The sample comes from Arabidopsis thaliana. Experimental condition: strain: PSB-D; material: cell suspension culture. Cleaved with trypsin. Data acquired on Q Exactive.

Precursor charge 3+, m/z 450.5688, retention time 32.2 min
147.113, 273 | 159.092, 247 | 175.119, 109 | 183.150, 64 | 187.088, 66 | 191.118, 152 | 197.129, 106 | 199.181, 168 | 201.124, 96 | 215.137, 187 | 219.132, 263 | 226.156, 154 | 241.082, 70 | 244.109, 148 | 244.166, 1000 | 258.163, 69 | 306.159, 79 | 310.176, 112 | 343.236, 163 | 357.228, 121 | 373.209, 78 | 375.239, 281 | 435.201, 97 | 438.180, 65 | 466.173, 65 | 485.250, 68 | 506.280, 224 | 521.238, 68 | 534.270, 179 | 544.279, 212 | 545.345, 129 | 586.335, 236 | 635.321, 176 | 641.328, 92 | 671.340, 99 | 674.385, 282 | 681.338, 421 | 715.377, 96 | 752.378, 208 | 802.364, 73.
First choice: KFVMEEGWVPK - firm
Chemical formula: C64H96N14O16S
Error: -0.3 ppm
Explained intensity: 48%
Cleavages seen: 7 of 10
Observed mass: 1348.685 Da
Identified fragments: 147.113 y1, 159.092 immonium W, 197.129 internal VP, 226.156 y2-H2O, 244.109 internal GW, 244.166 y2, 258.163 b2-H2O, 343.236 y3, 357.228 b3-H2O, 375.239 b3, 506.280 b4, 586.335 y5, 635.321 b5, 715.377 y6